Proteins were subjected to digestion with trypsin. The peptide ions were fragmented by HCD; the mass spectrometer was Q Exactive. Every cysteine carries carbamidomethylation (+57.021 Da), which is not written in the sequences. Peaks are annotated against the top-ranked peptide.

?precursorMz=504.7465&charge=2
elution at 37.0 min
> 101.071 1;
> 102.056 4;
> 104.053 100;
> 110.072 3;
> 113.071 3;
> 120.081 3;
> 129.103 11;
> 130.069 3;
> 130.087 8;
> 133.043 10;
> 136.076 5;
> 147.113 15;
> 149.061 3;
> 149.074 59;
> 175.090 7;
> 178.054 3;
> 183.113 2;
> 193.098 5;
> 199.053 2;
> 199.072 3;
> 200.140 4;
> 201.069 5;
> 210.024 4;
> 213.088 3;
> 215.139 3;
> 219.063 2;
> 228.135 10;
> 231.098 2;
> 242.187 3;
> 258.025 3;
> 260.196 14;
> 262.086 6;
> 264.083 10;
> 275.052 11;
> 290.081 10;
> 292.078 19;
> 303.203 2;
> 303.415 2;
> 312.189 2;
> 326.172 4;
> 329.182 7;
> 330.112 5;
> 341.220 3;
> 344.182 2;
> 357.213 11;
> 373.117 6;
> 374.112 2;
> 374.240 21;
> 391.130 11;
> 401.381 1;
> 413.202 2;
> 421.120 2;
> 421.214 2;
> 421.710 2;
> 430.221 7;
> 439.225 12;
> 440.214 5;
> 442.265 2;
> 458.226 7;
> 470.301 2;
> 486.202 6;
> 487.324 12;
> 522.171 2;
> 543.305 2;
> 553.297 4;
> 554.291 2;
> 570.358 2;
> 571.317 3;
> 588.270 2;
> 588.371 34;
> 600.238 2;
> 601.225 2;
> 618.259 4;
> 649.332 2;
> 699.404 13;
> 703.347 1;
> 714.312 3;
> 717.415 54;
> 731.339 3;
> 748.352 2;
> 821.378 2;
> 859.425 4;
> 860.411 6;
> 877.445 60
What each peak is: 147.113 [y1], 260.196 [y2], 374.240 [y3], 487.324 [y4], 588.371 [y5], 717.415 [y6], 877.445 [y7], 439.225 [y7++], 292.078 [b2], 421.120 [b3], 522.171 [b4], 129.103 [y1-H2O], 130.087 [y1-NH3], 242.187 [y2-H2O], 357.213 [y3-NH3], 470.301 [y4-NH3], 570.358 [y5-H2O], 699.404 [y6-H2O], 860.411 [y7-NH3], 430.221 [y7-H2O++], 264.083 [a2], 200.140 [internal-LN-CO], 213.088 [internal-ET-H2O], 215.139 [internal-TL], 228.135 [internal-LN], 231.098 [internal-ET], 262.086 [internal-CE-CO], 290.081 [internal-CE], 326.172 [internal-ETL-H2O], 329.182 [internal-TLN], 341.220 [internal-LNL], 344.182 [internal-ETL], 373.117 [internal-CET-H2O], 391.130 [internal-CET], 442.265 [internal-TLNL], 458.226 [internal-ETLN], 102.056 [imm(E)], 104.053 [imm(M)], 133.043 [imm(C(cam))]
Assignment: MCETLNLK [0.99]
Formula: C41H73N11O14S2; Theoretical neutral mass: 1007.4780 Da; Matched intensity: 72%; Bond coverage: 7 of 7; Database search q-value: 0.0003; Protein: Signal transducer and activator of transcription 6 (STAT6, P42226); Protein's organism: Homo sapiens; Order not fixed by the main ion series: none